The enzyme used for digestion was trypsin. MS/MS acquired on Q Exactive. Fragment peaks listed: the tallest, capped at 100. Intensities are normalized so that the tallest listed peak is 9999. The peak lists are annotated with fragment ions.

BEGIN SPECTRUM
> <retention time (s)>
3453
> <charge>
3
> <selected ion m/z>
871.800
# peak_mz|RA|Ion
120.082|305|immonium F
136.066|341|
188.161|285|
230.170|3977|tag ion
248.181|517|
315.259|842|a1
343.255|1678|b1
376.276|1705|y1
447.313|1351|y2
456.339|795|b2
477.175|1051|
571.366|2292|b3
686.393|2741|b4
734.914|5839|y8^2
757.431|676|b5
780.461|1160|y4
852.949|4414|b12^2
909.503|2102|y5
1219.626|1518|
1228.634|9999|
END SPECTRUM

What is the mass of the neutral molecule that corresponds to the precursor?
Evaluating 3 × (m/z − 1.00728) gives 2612.378 Da.

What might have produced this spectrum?
#1 (tmt)-LLDDAMAADK(tmt)SDEWFAK(tmt) (firm, 99%)

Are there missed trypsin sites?
The enzyme failed to cut after K10, giving a count of 1.

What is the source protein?
Glyoxalase domain-containing protein 4 (GLOD4, Q9HC38), residues 289 to 305.